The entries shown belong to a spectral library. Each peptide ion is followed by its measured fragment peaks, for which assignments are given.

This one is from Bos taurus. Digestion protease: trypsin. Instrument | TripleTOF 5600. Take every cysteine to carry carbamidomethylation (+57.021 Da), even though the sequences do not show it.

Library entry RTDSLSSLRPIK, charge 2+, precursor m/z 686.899
1372.794	100 (parent)
1355.759	16
1338.770	1
1338.636	1
1313.745	4
1245.697	6
1227.699	2
1227.672	5
1227.575	1
1216.690	8 (y11)
1199.672	2 (y11-17)
1185.666	2
1182.632	2
1181.688	3
1172.651	2
1115.646	2 (y10)
1109.576	2
1100.516	3
1070.553	2
1000.612	14 (y9)
999.539	7 (b9-17)
987.546	4
982.497	2
974.540	6
971.525	7
877.480	3
873.527	5
872.531	4
861.472	3
860.444	8 (b8)
842.435	3 (b8-18)
833.442	3
788.448	3
747.376	5 (b7)
730.349	4 (b7-17)
644.348	5
622.855	24
614.842	2
573.271	5
496.323	3 (y4-17)
472.276	3
443.197	4 (b4-17)
426.191	3
410.182	3
395.175	4
373.181	12 (b3)
357.245	5 (y3)
357.160	5
340.151	8
270.183	4
229.154	4
213.138	5
199.109	5
197.130	4
183.149	9
157.107	4
141.100	4
130.092	4
112.090	4
Estimated probability: 0.99